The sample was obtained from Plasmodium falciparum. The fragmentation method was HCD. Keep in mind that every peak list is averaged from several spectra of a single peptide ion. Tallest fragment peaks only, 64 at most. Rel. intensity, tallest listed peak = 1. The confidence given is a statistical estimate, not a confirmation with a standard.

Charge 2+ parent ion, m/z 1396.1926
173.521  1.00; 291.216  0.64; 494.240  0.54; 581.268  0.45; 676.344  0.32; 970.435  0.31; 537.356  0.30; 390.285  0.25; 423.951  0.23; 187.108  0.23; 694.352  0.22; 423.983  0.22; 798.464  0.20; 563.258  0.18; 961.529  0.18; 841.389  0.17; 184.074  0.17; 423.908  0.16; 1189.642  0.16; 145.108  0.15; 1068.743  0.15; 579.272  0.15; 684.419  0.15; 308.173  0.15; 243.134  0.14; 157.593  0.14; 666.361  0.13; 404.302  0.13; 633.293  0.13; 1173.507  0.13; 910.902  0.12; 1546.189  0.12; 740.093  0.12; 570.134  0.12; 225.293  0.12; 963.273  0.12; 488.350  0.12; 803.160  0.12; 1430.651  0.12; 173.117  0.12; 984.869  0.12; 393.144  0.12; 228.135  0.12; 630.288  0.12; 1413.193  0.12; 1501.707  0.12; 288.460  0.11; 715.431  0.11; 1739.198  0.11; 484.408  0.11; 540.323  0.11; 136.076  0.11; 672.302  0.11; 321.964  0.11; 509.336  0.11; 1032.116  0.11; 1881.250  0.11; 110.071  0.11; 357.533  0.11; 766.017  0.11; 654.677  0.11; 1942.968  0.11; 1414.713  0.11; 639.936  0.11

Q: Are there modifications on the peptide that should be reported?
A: Yes, the peptide carries an iTRAQ 4-plex tag on the N-terminus, oxidation on M6 and an iTRAQ 4-plex tag on K20.

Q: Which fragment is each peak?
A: 291.216 = y1 +K(itraq4), 390.285 = y2 +V, 537.356 = y3 +F, 684.419 = y4 +F, 798.464 = y5 +N, 961.529 = y6 +Y, 1189.642 = y8 +DI, 308.173 = b1 +(itraq4)-Y, 494.240 = b3 +AD, 581.268 = b4 +S, 694.352 = b5 +I, 841.389 = b6 +M(ox), 970.435 = b7 +E, 563.258 = b4-H2O, 676.344 = b5-H2O, 666.361 = a5, 136.076 = imm. Y, 145.108 = intact tag

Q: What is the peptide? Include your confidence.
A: (itraq4)-YADSIM(ox)ELYNLEDIYNFFVK(itraq4)
Estimated confidence: 0.99
Also possible: none

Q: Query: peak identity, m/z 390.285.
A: At m/z 390.285: y2, corresponding to the last 2 residues (VK), charge 1+.

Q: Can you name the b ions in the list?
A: b1, b3, b4, b5, b6 and b7.

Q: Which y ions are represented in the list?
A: y1, y2, y3, y4, y5, y6 and y8.